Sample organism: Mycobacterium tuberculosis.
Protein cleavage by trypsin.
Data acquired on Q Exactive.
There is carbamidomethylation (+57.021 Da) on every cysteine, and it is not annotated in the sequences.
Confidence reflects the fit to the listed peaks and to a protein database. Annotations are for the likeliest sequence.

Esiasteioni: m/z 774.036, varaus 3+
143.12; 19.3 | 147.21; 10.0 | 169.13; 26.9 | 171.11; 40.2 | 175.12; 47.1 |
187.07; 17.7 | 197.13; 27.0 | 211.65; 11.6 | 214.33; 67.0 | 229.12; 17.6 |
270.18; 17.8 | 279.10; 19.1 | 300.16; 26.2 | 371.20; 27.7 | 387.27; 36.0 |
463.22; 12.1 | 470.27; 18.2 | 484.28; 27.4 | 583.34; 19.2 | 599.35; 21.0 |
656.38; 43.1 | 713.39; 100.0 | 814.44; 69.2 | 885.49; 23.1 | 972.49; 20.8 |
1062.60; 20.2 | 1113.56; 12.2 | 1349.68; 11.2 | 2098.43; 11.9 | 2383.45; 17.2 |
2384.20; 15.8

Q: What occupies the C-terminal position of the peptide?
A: Arginine, symbol R.

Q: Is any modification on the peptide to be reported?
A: No, there is none to report.

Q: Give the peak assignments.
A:
mz,ion
175.12,y1 +R
387.27,y3 +LV
599.35,y5 +PD
656.38,y6 +G
713.39,y7 +G
814.44,y8 +T
885.49,y9 +A
171.11,b2 +VA
270.18,b3 +V
470.27,b5 +EA
583.34,b6 +L
484.28,y4-H2O
143.12,a2
187.07,int. DA
229.12,int. VE
463.22,int. ALYD

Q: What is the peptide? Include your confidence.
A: VAVEALYDAADDDSATGGPDLVR
Match probability: 99%

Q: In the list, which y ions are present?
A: y1, y3, y5, y6, y7, y8 and y9.

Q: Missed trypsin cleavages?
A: No.

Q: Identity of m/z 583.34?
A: You are looking at b6 at m/z 583.34, which corresponds to the first 6 residues (VAVEAL), charge 1+.